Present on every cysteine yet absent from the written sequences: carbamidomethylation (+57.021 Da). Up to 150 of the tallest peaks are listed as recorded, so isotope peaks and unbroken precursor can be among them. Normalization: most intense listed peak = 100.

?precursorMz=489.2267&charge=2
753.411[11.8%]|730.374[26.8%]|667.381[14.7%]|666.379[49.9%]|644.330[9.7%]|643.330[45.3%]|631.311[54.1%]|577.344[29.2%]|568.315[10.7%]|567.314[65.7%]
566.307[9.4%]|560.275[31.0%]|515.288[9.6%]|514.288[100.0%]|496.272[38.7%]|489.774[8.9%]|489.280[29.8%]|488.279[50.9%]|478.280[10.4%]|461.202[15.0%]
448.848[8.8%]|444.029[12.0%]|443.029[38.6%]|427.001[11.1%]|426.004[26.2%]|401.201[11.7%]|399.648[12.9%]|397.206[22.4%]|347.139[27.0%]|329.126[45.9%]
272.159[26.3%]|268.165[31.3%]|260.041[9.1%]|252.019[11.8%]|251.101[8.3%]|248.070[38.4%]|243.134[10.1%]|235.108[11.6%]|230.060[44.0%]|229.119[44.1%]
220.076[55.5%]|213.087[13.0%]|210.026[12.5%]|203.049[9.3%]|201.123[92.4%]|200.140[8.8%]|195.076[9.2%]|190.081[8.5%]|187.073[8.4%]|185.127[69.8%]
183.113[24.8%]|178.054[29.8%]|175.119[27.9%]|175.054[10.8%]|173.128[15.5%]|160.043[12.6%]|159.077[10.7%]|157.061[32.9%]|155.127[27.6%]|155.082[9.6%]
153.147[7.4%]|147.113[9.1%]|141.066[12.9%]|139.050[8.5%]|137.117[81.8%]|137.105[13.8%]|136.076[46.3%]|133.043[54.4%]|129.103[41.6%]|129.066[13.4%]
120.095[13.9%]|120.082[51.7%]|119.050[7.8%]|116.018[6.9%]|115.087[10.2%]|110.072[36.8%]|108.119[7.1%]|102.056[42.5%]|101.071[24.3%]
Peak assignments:
* 185.127 = y_1 +R[Label:13C(6)15N(4)]
* 461.202 = y_3 +EM[Oxidation]
* 560.275 = y_4 +V
* 631.311 = y_5 +A
* 730.374 = y_6 +V
* 248.070 = b_2 +CS
* 347.139 = b_3 +V
* 268.165 = y_2-CH4SO
* 397.206 = y_3-CH4SO
* 567.314 = y_5-CH4SO
* 666.379 = y_6-CH4SO
* 753.411 = y_7-CH4SO
* 230.060 = b_2-H2O
* 329.126 = b_3-H2O
* 133.043 = a_1
* 220.076 = a_2
* 102.056 = immonium E
* 568.315 = y_5-CH4SO isotope
* 667.381 = y_6-CH4SO isotope
Best candidate: CSVAVEM[Oxidation]R[Label:13C(6)15N(4)]
Assignment confidence: secure, 99%
Next best: none in contention
Chemical formula: C31[13C]6H66N8[15N]4O14S2
Mass error: +4.4 ppm
Share of listed intensity explained: 35%
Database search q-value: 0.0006
Precursor neutral mass: 976.439 Da
Order taken from the database: C1-S2, E6-M7

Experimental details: Recorded for this sample: organism: Homo sapiens; hepatitis C virus; strain: Huh7.5; material: cell lysate streptavidin pull-down; extract: biotinylated proteins, streptavidin enrichment, in-gel trypsin digest. Peptides were produced with trypsin as the protease. Fragmentation was carried out by HCD, with Q Exactive as the instrument.